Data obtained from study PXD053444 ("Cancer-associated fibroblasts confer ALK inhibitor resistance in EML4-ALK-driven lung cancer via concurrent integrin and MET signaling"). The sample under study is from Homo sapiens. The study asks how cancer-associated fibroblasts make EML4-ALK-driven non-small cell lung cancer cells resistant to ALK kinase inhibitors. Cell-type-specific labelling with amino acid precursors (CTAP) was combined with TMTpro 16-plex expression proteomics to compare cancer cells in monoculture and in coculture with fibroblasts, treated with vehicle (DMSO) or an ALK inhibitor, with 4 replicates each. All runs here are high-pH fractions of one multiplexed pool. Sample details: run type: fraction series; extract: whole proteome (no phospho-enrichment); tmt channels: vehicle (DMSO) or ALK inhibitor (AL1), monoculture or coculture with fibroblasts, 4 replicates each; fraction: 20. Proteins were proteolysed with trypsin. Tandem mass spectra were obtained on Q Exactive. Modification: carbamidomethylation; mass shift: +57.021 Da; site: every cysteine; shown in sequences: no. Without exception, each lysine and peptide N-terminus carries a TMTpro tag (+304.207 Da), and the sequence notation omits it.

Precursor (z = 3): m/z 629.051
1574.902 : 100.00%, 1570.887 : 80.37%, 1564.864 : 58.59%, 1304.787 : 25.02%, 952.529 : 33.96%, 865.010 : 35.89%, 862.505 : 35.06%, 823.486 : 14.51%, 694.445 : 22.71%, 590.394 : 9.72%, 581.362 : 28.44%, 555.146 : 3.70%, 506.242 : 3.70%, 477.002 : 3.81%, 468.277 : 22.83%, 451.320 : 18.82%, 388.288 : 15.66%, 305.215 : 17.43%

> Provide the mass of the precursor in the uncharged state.
That works out to 1884.131 Da: (m/z − 1.00728) × 3.

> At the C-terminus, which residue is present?
K, that is, lysine.

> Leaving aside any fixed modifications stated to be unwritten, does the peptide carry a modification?
No, none to report.

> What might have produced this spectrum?
YIIEELNVRK
Assignment confidence: 99%

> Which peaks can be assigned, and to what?
305.215 tag ion; 451.320 y1; 468.277 b1; 581.362 b2; 590.394 y2-NH3; 694.445 b3; 823.486 b4; 952.529 b5; 1304.787 y8

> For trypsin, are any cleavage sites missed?
1, located after R9.

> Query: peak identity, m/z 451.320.
Ion: y1. m/z: 451.320. Corresponds to the last residue (K), charge 1+.